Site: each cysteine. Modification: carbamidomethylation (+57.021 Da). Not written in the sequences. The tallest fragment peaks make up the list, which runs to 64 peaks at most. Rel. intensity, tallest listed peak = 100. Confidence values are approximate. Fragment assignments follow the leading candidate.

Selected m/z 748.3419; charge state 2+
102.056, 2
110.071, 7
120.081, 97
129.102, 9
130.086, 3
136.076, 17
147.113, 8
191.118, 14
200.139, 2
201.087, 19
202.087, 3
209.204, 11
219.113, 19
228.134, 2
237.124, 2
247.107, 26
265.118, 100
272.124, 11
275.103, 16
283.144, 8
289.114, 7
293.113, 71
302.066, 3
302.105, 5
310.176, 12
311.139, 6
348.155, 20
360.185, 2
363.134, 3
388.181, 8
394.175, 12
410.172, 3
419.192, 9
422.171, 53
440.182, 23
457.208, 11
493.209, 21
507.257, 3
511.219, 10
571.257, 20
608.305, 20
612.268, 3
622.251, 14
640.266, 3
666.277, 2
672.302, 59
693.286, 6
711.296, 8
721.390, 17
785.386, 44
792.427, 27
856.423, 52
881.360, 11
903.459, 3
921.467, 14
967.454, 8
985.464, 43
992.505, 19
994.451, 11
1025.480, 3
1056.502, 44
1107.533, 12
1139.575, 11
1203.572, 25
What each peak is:
| m/z | ion |
|---|---|
| 102.06 | a1 |
| 120.08 | F immonium |
| 129.10 | y1-H2O |
| 130.09 | y1-NH3 |
| 136.08 | Y immonium |
| 147.11 | y1 |
| 191.12 | int. FA-CO |
| 201.09 | int. AE |
| 219.11 | int. FA |
| 265.12 | a2 |
| 272.12 | int. AEA |
| 275.10 | b2-H2O |
| 283.14 | int. YF-CO |
| 293.11 | b2 |
| 310.18 | y2 |
| 311.14 | int. YF |
| 348.16 | int. FAE |
| 363.13 | int. TNM[Oxidation] |
| 419.19 | int. FAEA |
| 422.17 | b3-H2O |
| 440.18 | b3 |
| 457.21 | y3 |
| 493.21 | b4-H2O |
| 507.26 | y4-CH4SO |
| 511.22 | b4 |
| 571.26 | y4 |
| 608.31 | y5-CH4SO |
| 612.27 | a5 |
| 622.25 | b5-H2O |
| 640.27 | b5 |
| 672.30 | y5 |
| 693.29 | b6-H2O |
| 711.30 | b6 |
| 721.39 | y6-CH4SO |
| 785.39 | y6 |
| 792.43 | y7-CH4SO |
| 856.42 | y7 |
| 921.47 | y8-CH4SO |
| 967.45 | y8-H2O |
| 985.46 | y8 |
| 992.51 | y9-CH4SO |
| 1056.50 | y9 |
| 1139.58 | y10-CH4SO |
| 1203.57 | y10 |
Proposed peptide: EYFAEAITNM[Oxidation]YK
Reliability: secure
Other possibilities: none in contention
Elemental formula: C68H98N14O22S
Share of listed intensity explained: 88%
Backbone bonds with an ion: 10 of 11
Order taken from the database: E1-Y2

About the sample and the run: Sample organism: Arabidopsis thaliana. Recorded for this sample: strain: Columbia-0; genotype: wild type. Enzymatic digestion was performed using trypsin. The measurements used Q Exactive HF as the mass spectrometer and HCD for fragmentation.